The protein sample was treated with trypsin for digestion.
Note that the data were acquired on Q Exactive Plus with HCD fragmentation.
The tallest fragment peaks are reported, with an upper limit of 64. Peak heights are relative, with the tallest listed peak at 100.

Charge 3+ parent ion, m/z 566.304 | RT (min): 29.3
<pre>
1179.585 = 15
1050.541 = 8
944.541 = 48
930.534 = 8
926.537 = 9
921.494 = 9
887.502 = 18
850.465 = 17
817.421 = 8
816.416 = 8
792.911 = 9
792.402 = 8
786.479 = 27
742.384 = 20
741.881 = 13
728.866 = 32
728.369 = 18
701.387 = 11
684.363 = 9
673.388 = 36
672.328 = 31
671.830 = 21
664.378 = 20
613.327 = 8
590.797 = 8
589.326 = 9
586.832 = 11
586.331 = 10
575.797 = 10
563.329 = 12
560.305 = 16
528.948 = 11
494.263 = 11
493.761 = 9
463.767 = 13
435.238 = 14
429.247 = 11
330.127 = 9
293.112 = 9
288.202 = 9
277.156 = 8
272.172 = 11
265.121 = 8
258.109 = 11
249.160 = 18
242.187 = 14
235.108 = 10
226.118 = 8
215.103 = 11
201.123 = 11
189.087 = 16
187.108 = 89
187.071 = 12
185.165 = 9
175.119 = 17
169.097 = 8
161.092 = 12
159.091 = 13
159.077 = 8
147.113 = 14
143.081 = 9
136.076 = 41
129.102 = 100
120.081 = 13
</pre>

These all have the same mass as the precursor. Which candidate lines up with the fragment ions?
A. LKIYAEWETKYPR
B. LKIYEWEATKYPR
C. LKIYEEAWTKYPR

Candidate C, LKIYEEAWTKYPR. b and y ions with a match: 10 for A, 11 for B and 13 for C.

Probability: 99%
What each peak is:
imm. Y: 136.076
y10++ isotope: 672.328
y10++: 671.830
y5: 664.378
y11++: 728.369
y1: 175.119
y6: 850.465
precursor-H2O+++: 560.305
y9: 1179.585
b2: 242.187
y3: 435.238
imm. W: 159.091
y4: 563.329
y2: 272.172
y12++ isotope: 792.911
y7: 921.494
y8: 1050.541
y12++: 792.402